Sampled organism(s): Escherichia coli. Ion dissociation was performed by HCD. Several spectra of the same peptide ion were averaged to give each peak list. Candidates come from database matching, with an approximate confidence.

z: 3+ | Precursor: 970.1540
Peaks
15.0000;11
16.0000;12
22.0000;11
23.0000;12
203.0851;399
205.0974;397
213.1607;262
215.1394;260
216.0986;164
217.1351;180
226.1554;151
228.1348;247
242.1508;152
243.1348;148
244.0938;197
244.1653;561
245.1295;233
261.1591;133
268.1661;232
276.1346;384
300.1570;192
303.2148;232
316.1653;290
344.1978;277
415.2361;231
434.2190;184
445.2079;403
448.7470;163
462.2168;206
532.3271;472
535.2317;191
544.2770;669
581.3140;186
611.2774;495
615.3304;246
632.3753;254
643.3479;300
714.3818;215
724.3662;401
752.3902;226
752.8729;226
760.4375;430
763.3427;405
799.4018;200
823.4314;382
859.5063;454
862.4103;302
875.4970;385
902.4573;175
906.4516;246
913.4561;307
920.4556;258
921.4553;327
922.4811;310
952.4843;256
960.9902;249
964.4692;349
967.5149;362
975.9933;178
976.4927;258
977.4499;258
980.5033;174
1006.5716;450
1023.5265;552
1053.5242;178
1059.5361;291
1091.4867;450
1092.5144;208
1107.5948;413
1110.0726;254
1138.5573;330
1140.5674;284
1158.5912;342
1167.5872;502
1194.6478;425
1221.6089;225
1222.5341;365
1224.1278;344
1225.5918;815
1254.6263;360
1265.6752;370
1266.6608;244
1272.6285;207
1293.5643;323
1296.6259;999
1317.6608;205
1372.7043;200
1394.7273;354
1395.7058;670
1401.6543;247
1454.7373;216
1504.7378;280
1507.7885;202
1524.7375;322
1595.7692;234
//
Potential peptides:
1) GFAWLDTGTHDSLIEASTFVQTVEKR (prob. 99%)
Modifications: none; Backbone bonds with an ion: 16 of 25; From protein: Glucose-1-phosphate thymidylyltransferase 2 (rffH, P61887); Protein positions: 218-243; Organism: Escherichia coli
Ions assigned:
205.0974,b2
276.1346,b3
303.2148,y2
415.2361,y3-NH3
434.2190,a4
462.2168,b4
632.3753,y5
760.4375,y6
859.5063,y7
964.4692,precursor-NH3+++
980.5033,y17++
1006.5716,y8
1059.5361,y19++
1110.0726,y20++
1158.5912,y21-H2O++
1167.5872,y21++
1194.6478,y10
1224.1278,y22++
1265.6752,y11
1266.6608,y11 13C
1394.7273,y12
1401.6543,b13
1454.7373,precursor++
1507.7885,y13